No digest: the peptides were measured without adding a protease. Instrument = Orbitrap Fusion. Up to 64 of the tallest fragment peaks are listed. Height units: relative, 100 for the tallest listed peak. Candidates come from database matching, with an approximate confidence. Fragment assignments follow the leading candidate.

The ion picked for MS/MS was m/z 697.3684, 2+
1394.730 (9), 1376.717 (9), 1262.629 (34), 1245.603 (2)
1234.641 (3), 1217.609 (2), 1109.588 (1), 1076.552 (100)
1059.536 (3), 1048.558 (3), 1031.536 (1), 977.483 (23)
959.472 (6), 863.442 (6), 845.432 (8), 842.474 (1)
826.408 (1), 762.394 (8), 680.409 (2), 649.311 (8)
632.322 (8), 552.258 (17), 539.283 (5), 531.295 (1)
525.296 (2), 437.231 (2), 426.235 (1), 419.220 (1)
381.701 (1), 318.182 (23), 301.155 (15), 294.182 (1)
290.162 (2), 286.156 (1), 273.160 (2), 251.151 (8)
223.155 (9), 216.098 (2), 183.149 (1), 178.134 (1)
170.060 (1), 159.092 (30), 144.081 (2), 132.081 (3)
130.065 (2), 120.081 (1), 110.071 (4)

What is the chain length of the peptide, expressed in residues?
11 residues.

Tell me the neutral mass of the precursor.
Using (m/z − 1.00728) × 2, the mass is 1392.722 Da.

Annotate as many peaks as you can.
y2 = 318.182, y4 = 531.295, y7 = 842.474, b2 = 251.151, b3 = 437.231, b4 = 552.258, b5 = 649.311, b6 = 762.394, b6 2+ = 381.701, b7 = 863.442, b8 = 977.483, b9 = 1076.552, b10 = 1262.629, b3-H2O = 419.220, b7-H2O = 845.432, b8-H2O = 959.472, b9-NH3 = 1059.536, b10-NH3 = 1245.603, a2 = 223.155, a9 = 1048.558, a10 = 1234.641, int TN = 216.098, int VW = 286.156, int PLTN = 426.235, imm. H = 110.071, imm. W = 159.092

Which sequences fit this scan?
1. HIWDPLTNVWI, probability 0.99

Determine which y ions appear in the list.
y2, y4 and y7.